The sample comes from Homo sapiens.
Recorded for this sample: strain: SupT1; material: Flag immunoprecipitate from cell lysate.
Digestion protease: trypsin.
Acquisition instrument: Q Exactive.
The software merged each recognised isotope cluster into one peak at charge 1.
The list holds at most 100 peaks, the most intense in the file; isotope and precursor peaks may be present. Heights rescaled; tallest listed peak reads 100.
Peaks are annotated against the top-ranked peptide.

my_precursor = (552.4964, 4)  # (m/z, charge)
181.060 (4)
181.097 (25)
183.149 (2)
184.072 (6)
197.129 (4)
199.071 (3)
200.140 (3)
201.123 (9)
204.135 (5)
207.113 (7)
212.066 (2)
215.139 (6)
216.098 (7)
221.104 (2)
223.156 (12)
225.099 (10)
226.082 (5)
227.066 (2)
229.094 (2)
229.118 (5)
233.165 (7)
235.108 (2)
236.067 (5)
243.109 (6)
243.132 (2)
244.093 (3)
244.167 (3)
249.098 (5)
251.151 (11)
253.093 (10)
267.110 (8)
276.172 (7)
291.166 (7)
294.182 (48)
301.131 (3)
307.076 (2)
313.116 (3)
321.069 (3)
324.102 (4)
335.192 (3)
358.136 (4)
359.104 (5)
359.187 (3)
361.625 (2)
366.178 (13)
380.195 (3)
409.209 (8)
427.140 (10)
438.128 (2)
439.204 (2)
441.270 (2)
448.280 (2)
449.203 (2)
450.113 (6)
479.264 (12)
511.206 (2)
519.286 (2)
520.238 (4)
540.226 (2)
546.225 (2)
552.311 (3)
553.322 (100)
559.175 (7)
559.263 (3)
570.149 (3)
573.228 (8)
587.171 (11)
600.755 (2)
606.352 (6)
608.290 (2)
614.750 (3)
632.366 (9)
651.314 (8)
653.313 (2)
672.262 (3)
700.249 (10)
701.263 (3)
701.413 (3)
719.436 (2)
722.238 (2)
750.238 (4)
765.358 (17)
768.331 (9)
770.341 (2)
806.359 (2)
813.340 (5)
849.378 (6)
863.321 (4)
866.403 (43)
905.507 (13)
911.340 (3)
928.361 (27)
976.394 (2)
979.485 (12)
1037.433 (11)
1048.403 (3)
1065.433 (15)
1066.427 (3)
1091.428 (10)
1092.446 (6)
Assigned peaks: y2-18 at 276.172, y2 at 294.182, b2 at 324.102, int(NQD) at 358.136, int(LDH) at 366.178, int(EHL) at 380.195, y3 at 409.209, int(C[Carbamidomethyl]EH) at 427.140, int(C[Carbamidomethyl]C[Carbamidomethyl]E) at 450.113, int(HLLD) at 479.264, y4-17 at 520.238, int(C[Carbamidomethyl]EHL) at 540.226, b8(2+) at 546.225, int(C[Carbamidomethyl]C[Carbamidomethyl]EH) at 587.171, b9(2+) at 614.750, y5 at 651.314, a5 at 722.238, b5 at 750.238, y6 at 765.358, y7-17 at 849.378, b6 at 863.321, y7 at 866.403, b7 at 976.394, y8 at 979.485, b8 at 1091.428
Candidate: YC[Carbamidomethyl]C[Carbamidomethyl]EHLLDHITNNQDFK
Confidence: near certain
Other possibilities: none
Formula: C94H139N27O31S2 | Calculated monoisotopic mass: 2205.9572 Da | Precursor mass error: -0.3 ppm | Share of listed intensity explained: 33% | Bond coverage: 11 of 16 | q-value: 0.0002 | Source protein: Protein phosphatase 1A (PPM1A, P35813) | Residues: 70-86 | Residues the ladder does not order: Y1-C2, C3-H5, N13-Q14, F16-K17